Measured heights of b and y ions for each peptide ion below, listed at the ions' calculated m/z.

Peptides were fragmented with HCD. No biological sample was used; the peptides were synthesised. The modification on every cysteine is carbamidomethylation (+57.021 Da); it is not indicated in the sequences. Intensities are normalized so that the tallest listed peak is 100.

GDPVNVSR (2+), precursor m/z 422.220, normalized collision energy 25
173.056	4	b2
262.151	2	y2
270.108	2	b3
336.195	100	y6^2
361.219	2	y3
475.262	21	y4
574.331	7	y5
671.383	13	y6

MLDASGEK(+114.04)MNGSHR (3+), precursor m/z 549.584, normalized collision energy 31
175.119	11	y1
245.132	17	b2
312.178	5	y2
360.159	11	b3
399.210	5	y3
456.231	14	y4
472.230	7	y7^2
536.751	5	y8^2
565.262	23	y9^2
570.274	24	y5
608.778	38	y10^2
644.297	36	y11^2
701.315	27	y6
701.810	100	y12^2
758.352	41	y13^2
943.453	10	y7
1072.495	3	y8
1129.517	6	y9
1216.549	3	y10

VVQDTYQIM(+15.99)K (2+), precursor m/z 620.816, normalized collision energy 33
147.113	31	y1
199.144	100	b2
294.148	88	y2
327.203	21	b3
349.681	4	y5^2
400.205	16	y6^2
407.232	70	y3
442.230	6	b4
521.747	12	y8^2
535.291	47	y4
543.277	4	b5
571.282	4	y9^2
698.354	39	y5
706.341	2	b6
799.402	51	y6
834.399	3	b7
914.429	86	y7
1042.487	68	y8
1141.556	9	y9

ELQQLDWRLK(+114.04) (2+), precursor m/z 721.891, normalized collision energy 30
243.134	10	b2
261.156	34	y1
371.193	16	b3
374.240	23	y2
530.341	29	y3
591.817	47	b9^2
716.420	78	y4
831.447	100	y5
944.531	59	y6
1069.542	14	b8
1072.590	67	y7
1200.648	16	y8

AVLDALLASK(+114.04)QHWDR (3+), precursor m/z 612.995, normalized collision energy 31
171.113	38	b2
175.119	9	y1
284.197	5	b3
290.146	5	y2
399.224	4	b4
470.261	6	b5
476.225	10	y3
492.244	2	y6^2
535.760	17	y7^2
571.279	47	y8^2
583.345	2	b6
627.821	53	y9^2
684.363	36	y10^2
719.881	41	y11^2
741.343	8	y5
777.395	70	y12^2
833.937	100	y13^2
883.471	4	y14^2
983.481	6	y6
1070.513	15	y7
1141.550	17	y8
1254.634	6	y9

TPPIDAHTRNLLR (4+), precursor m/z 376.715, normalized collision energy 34
175.119	36	y1
199.108	8	b2
288.203	5	y2
303.851	11	y7^3
327.530	7	y8^3
365.872	1	y9^3
386.743	24	y6^2
401.287	2	y3
435.918	21	y11^3
455.272	13	y7^2
468.269	3	y12^3
490.791	76	y8^2
515.330	5	y4
548.305	100	y9^2
604.847	68	y10^2
653.373	19	y11^2

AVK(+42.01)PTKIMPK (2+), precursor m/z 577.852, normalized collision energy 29
147.113	14	y1
171.113	13	b2
244.166	29	y2
341.218	40	b3
375.206	9	y3
407.746	1	y7^2
488.290	2	y4
492.799	62	y8^2
542.333	6	y9^2
616.385	1	y5
717.433	7	y6
780.498	7	b7
814.486	100	y7
911.538	17	b8
984.591	19	y8

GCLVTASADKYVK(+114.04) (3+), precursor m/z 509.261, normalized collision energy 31
131.081	3	y1^2
218.059	100	b2
261.156	54	y1
331.143	40	b3
360.224	14	y2
430.212	5	b4
462.743	6	y7^2
498.261	6	y8^2
523.287	9	y3
531.260	3	b5
548.785	10	y9^2
598.320	6	y10^2
651.382	6	y4
654.862	3	y11^2
766.409	17	y5
837.446	22	y6
924.479	40	y7
995.516	31	y8
1096.563	24	y9

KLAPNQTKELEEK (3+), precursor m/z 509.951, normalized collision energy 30
147.113	15	y1
242.186	13	b2
262.663	2	b5^2
276.155	25	y2
313.223	12	b3
518.282	8	y4
524.319	4	b5
559.788	5	y9^2
608.314	100	y10^2
626.848	7	b11^2
643.833	92	y11^2
647.325	11	y5
652.378	4	b6
691.370	5	b12^2
700.375	49	y12^2
753.425	4	b7
775.420	11	y6
876.467	7	y7
1118.569	5	y9
1215.622	4	y10

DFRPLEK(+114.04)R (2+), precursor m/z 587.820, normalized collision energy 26
175.119	2	y1
417.257	10	y2
419.204	5	b3
456.772	2	y6^2
530.307	100	y7^2
756.436	11	y5
758.383	9	b6
1000.521	2	b7

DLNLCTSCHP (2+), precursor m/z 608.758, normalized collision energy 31
116.071	22	y1
229.118	58	b2
253.130	23	y2
343.161	70	b3
381.139	5	y6^2
413.160	9	y3
437.681	4	y7^2
456.245	16	b4
494.702	5	y8^2
500.192	21	y4
601.240	50	y5
761.271	100	y6
874.355	44	y7
988.398	36	y8

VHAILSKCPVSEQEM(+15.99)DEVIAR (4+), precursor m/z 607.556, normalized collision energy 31
175.119	23	y1
229.658	2	y4^2
237.135	77	b2
246.156	36	y2
308.172	42	b3
359.240	90	y3
421.256	28	b4
425.210	10	y7^2
455.252	8	b8^2
458.309	100	y4
503.779	9	b9^2
526.936	1	b14^3
534.340	25	b5
553.313	28	b10^2
587.351	40	y5
596.829	9	b11^2
602.950	2	y15^3
621.372	9	b6
661.350	15	b12^2
702.378	80	y6
725.380	17	b13^2
749.467	8	b7
789.901	17	b14^2
849.413	20	y7
903.922	2	y15^2
909.497	9	b8
920.932	6	b16^2
978.456	9	y8
985.453	4	b17^2
1105.619	9	b10
1321.693	2	b12